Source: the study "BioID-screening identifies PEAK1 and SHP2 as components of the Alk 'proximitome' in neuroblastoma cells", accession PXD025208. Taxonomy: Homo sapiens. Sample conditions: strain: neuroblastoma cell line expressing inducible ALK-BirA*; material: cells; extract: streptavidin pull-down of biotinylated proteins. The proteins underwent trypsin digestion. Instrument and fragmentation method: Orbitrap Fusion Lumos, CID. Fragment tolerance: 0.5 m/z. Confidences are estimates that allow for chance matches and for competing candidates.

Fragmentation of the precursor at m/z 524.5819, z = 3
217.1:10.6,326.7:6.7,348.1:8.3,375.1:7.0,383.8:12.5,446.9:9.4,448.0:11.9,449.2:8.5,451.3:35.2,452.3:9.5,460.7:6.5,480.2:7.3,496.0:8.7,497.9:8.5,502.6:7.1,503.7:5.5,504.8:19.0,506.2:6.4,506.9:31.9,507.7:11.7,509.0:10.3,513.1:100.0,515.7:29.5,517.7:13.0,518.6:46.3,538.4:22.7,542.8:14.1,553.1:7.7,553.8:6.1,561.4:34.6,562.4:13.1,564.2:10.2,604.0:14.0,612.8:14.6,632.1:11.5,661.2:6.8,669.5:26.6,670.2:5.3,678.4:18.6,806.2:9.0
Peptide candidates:
1) SEMTDNQNNSK[+304.2071]: almost certain, 99%
Mods: a TMTpro tag on K11
Protein's organism: Homo sapiens
Neutral mass: 1570.724 Da
Annotation: b2+ at 217.1, y3++ at 326.7, b3+ at 348.1, y4++ at 383.8, y5++ at 448.0, b4+ at 449.2, y1+ at 451.3, y1+ isotope at 452.3, b8++ at 460.7, y6++ at 504.8, b9++ at 517.7, prec-H2O+++ at 518.6, y2+ at 538.4, b10++ at 561.4, b5+ at 564.2, y8-H2O++ at 604.0, y8++ at 612.8, b6-NH3+ at 661.2, y9-H2O++ at 669.5, y9++ at 678.4, b7+ at 806.2